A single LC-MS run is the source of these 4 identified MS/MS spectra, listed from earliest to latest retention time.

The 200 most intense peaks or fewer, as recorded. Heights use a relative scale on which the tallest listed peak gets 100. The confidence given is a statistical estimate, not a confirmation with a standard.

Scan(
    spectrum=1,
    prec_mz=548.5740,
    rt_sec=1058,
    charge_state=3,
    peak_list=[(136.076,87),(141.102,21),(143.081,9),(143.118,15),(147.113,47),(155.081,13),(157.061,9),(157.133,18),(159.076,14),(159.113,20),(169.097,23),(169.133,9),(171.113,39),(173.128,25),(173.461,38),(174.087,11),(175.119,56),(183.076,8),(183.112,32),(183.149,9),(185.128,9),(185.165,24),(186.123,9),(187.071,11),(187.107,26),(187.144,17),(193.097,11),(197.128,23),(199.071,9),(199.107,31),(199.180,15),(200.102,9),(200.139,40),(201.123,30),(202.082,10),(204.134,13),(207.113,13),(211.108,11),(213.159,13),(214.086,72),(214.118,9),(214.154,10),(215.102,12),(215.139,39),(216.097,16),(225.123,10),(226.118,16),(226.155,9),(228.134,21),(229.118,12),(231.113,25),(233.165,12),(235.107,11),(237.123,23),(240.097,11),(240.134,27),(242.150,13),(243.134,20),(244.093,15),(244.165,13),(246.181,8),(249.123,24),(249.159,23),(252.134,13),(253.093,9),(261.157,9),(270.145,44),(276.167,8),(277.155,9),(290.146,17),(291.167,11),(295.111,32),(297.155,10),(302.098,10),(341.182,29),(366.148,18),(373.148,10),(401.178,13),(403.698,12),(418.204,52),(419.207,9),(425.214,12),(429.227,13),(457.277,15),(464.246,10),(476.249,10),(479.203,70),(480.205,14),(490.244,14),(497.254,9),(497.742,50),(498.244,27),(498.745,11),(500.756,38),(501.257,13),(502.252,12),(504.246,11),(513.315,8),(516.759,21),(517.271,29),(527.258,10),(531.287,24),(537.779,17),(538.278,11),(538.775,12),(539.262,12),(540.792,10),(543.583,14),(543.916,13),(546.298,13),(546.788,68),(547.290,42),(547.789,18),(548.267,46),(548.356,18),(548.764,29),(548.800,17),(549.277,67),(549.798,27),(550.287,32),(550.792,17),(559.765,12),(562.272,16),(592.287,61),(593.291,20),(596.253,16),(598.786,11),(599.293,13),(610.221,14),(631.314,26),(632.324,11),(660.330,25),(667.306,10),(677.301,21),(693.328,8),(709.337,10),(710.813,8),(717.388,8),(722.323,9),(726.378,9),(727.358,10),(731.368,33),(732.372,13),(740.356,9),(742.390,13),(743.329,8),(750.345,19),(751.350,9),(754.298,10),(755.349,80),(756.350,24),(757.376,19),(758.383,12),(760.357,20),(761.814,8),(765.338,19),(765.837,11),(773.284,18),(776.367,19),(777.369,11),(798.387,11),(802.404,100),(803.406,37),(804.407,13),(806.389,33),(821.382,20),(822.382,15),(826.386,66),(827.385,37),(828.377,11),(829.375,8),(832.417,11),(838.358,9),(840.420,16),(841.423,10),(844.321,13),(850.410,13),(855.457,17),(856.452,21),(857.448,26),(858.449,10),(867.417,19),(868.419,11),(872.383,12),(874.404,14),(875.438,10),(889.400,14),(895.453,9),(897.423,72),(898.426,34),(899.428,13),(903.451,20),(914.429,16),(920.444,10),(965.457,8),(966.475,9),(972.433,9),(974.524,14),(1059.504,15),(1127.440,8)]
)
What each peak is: y1+ = 175.119, y2+ = 290.146, y3+ = 418.204, y4+ = 517.271, y5+ = 631.314, y6+ = 760.357, y7+ = 889.400, y9+ = 1059.504, y10++ = 598.786, y13++ = 765.338, b2+ = 202.082, b10+ = 1127.440, y3-NH3+ = 401.178, y6-NH3+ = 743.329, a2+ = 174.087, y3+ isotope = 419.207, y10++ isotope = 599.293, y13++ isotope = 765.837
Match: NSMDHGIEENVQDR
Probability correct: 0.90
Next best: n/a
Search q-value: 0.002
Precursor neutral mass: 1642.700 Da

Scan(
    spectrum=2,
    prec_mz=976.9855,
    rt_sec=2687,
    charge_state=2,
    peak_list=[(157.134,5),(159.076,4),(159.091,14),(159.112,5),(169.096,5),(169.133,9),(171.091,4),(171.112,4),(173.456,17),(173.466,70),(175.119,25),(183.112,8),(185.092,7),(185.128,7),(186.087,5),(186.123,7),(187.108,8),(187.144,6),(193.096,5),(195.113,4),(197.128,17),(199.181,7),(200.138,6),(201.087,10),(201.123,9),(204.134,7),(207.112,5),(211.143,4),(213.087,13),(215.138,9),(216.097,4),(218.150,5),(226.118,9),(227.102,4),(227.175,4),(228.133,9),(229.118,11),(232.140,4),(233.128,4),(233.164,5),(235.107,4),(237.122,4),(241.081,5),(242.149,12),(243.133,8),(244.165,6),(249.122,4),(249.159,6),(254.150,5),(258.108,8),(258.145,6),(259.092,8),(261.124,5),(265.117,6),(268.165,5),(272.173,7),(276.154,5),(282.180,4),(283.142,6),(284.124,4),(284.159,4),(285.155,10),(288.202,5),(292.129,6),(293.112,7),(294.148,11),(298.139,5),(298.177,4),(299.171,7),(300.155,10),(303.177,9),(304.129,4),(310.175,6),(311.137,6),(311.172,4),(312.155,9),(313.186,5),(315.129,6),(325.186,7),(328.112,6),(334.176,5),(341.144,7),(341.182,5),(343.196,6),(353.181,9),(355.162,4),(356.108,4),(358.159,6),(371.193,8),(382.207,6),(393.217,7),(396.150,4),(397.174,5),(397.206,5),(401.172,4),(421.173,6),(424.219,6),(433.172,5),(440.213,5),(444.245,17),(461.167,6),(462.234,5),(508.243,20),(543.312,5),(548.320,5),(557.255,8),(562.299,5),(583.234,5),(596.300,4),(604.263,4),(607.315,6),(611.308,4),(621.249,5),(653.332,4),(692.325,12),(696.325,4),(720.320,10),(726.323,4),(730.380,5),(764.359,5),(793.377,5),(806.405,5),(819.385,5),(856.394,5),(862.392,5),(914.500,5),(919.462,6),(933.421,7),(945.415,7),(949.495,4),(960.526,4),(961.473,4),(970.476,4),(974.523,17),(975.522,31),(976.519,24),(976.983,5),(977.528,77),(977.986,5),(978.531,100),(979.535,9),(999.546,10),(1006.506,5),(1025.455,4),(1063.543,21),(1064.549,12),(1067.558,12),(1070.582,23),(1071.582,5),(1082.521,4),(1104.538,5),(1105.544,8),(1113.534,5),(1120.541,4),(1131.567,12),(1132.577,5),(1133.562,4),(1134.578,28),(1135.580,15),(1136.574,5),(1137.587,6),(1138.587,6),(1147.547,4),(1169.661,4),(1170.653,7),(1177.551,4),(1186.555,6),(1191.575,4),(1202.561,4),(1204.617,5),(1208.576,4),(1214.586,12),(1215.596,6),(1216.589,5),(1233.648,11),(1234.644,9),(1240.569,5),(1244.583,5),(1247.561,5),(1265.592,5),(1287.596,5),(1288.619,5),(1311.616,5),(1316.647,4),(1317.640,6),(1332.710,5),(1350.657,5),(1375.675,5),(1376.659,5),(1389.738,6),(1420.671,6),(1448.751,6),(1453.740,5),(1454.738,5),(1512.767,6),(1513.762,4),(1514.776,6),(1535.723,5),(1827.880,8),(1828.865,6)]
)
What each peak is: y2+ = 294.148, y3+ = 393.217, y4+ = 508.243, y5+ = 607.315, y9+ = 949.495, y11+ = 1063.543, y12+ = 1134.578, y13+ = 1233.648, y15+ = 1453.740, b3+ = 242.149, b4+ = 371.193, b6+ = 557.255, b7+ = 720.320, b8+ = 819.385, y4-CH4SO+ = 444.245, y5-CH4SO+ = 543.312, y11-CH4SO+ = 999.546, y12-CH4SO+ = 1070.582, y14-CH4SO+ = 1332.710, y15-CH4SO+ = 1389.738, b4-H2O+ = 353.181, a4+ = 343.196, a7+ = 692.325, parent++ = 976.983, y11+ isotope = 1064.549, y12-CH4SO+ isotope = 1071.582, y12+ isotope = 1135.580, y12+ 2nd isotope = 1136.574, y12+ 3rd isotope = 1137.587, y13+ isotope = 1234.644, y15+ isotope = 1454.738
Match: AAVEEGYVAGGGTALVDVM[+15.9949]K
Probability correct: 0.99
Next best: n/a
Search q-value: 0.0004
Precursor neutral mass: 1951.956 Da

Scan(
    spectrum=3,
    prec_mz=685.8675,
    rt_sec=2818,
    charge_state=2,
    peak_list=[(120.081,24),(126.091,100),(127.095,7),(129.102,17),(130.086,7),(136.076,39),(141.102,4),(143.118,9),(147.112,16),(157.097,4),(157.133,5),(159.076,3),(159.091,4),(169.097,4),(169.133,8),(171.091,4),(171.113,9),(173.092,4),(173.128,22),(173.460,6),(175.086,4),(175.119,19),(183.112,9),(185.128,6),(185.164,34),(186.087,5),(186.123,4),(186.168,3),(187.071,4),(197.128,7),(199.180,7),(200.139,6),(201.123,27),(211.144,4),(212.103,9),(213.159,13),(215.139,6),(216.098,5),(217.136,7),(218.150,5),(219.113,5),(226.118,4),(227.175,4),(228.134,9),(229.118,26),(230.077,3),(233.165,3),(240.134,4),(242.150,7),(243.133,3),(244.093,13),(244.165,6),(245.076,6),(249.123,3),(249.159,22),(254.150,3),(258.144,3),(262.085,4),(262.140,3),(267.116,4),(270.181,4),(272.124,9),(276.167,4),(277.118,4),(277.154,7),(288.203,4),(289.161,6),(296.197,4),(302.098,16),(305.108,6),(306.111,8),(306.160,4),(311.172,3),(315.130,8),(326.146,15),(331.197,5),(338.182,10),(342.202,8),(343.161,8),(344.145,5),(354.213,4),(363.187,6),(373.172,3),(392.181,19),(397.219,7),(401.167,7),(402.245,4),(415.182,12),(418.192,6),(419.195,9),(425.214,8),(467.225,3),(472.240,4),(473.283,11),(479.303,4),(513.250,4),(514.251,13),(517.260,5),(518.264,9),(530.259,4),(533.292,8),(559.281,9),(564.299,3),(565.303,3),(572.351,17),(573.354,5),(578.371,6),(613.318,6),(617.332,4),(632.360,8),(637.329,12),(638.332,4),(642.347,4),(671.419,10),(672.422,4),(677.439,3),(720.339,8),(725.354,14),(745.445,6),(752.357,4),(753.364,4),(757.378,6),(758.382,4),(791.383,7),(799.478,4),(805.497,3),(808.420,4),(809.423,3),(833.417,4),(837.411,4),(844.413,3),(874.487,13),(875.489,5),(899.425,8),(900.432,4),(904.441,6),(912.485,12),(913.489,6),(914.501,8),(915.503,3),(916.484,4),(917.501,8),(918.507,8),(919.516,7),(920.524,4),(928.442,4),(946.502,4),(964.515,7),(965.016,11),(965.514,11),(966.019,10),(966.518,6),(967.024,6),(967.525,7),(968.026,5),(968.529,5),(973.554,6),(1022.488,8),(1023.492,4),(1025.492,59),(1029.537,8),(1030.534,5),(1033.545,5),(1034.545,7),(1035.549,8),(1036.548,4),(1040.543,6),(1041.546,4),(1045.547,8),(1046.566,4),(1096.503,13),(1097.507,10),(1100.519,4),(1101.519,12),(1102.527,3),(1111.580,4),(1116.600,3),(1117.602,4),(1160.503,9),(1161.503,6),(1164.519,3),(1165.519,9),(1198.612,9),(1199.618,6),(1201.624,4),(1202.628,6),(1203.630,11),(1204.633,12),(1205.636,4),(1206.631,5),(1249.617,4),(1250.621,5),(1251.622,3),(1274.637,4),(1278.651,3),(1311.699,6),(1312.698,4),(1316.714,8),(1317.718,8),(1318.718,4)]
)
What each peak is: y1+ = 175.119, y2+ = 289.161, y3+ = 402.245, y4+ = 473.283, y5+ = 572.351, y6+ = 671.419, y7+ = 799.478, y8+ = 914.501, y9+ = 1029.537, b2+ = 229.118, b3+ = 342.202, a2+ = 201.123, y5+ isotope = 573.354, y6+ isotope = 672.422, y8+ isotope = 915.503, y9+ isotope = 1030.534
Match: LDLDDQVVAINR
Probability correct: 0.90
Next best: n/a
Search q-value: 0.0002
Precursor neutral mass: 1369.720 Da

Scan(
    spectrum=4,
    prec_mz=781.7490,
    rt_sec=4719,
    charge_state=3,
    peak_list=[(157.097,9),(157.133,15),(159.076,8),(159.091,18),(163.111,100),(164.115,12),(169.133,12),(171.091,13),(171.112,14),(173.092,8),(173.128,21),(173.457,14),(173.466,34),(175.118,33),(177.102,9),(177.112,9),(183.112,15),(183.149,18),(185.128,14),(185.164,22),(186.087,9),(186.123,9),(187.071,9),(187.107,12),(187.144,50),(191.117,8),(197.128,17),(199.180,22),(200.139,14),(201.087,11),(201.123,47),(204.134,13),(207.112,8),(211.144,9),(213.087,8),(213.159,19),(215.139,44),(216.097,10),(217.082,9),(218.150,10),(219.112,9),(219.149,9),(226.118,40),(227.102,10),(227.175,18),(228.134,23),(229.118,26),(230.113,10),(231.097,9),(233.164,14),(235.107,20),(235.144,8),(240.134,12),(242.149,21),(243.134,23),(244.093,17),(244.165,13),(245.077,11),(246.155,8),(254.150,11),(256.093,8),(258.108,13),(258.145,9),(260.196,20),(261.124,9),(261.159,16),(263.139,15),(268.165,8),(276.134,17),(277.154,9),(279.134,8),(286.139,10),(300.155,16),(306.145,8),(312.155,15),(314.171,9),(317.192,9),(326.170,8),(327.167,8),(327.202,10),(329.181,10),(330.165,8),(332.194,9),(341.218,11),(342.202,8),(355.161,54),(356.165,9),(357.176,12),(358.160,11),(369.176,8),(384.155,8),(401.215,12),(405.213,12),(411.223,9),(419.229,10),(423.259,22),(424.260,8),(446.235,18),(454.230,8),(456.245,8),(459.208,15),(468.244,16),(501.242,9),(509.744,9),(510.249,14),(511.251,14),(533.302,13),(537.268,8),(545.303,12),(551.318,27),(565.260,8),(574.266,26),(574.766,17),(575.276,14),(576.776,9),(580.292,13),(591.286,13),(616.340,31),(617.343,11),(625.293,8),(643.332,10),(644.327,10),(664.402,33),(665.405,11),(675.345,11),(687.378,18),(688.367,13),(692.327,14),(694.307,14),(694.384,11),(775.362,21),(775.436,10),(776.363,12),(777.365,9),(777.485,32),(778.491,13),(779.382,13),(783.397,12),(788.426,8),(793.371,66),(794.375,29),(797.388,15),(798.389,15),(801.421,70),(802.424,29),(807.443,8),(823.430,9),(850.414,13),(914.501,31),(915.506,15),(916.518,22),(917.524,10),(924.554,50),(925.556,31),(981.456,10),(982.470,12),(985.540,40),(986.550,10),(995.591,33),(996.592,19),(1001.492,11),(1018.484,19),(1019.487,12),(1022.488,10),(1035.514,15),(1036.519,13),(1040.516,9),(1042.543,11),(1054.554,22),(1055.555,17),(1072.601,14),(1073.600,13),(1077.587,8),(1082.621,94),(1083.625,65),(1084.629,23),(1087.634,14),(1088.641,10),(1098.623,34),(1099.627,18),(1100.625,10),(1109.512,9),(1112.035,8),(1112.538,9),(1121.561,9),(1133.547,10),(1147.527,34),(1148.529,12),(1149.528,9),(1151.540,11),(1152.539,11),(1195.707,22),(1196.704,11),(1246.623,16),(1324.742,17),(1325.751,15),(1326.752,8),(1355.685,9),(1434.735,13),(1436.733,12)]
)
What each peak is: y1+ = 175.118, y2+ = 246.155, y3+ = 317.192, y4+ = 446.235, y5+ = 545.303, y6+ = 616.340, y7+ = 687.378, y8+ = 801.421, y8++ = 401.215, y9+ = 914.501, y10+ = 985.540, y11+ = 1098.623, b2+ = 228.134, b9+ = 1018.484, a2+ = 200.139, y6+ isotope = 617.343, y8+ isotope = 802.424, y9+ isotope = 915.506, y10+ isotope = 986.550, b9+ isotope = 1019.487, y11+ isotope = 1099.627, y11+ 2nd isotope = 1100.625
Match: NIDDIAFQTNILALNAAVEAAR
Probability correct: 0.99
Next best: n/a
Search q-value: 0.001
Precursor neutral mass: 2342.225 Da
Likely also present: VGDKEYTPQEISAFILQYIK (3+), giving b2+ = 157.097, y2+ = 260.196, y3+ = 423.259, y4+ = 551.318, y5+ = 664.402, b6+ = 692.327, y6+ = 777.485, b7+ = 793.371, y7+ = 924.554, y8+ = 995.591, y9+ = 1082.621, b10+ = 1147.527, y10+ = 1195.707, y11+ = 1324.742

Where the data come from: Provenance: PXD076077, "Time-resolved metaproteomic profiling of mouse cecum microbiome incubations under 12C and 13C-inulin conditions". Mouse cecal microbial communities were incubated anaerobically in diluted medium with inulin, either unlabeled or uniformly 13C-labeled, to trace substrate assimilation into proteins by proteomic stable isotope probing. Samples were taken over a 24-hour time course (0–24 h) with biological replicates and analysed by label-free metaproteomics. The protease here was trypsin. Measured on Orbitrap Fusion (HCD).